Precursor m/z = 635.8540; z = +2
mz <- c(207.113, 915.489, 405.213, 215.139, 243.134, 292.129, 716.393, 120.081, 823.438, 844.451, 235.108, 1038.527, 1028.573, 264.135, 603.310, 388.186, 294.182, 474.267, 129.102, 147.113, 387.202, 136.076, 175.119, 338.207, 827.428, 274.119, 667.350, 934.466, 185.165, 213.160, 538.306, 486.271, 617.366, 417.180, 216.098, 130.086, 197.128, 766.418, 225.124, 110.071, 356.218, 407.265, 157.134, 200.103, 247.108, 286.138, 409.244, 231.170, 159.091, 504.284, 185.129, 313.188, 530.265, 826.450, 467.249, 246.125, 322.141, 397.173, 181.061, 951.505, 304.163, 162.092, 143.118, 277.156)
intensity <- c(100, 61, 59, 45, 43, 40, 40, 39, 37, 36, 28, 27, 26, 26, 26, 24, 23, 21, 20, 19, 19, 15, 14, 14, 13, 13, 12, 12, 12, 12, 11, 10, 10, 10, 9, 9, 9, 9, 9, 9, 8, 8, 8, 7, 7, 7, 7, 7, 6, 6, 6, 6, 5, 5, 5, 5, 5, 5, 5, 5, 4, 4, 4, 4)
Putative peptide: ELLAQLEGLER (prob. 0.99)
Modified residues: none
Elemental formula: C55H95N15O19
Calculated monoisotopic mass: 1269.6929 Da
Precursor mass error: +0.5 ppm
Matched intensity: 34%
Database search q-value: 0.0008
Measured neutral mass: 1269.693 Da
Specificity: one end was not made by the enzyme
Labelled peaks: 175.119 [y1], 304.163 [y2], 474.267 [y4], 603.310 [y5], 716.393 [y6], 844.451 [y7], 915.489 [y8], 1028.573 [y9], 243.134 [b2], 356.218 [b3], 827.428 [y7-NH3], 225.124 [b2-H2O], 338.207 [b3-H2O], 409.244 [b4-H2O], 215.139 [a2], 313.188 [LAQ internal]

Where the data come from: The sample was digested using trypsin. The peptide ions were fragmented by HCD; the mass spectrometer was Orbitrap Exploris 480.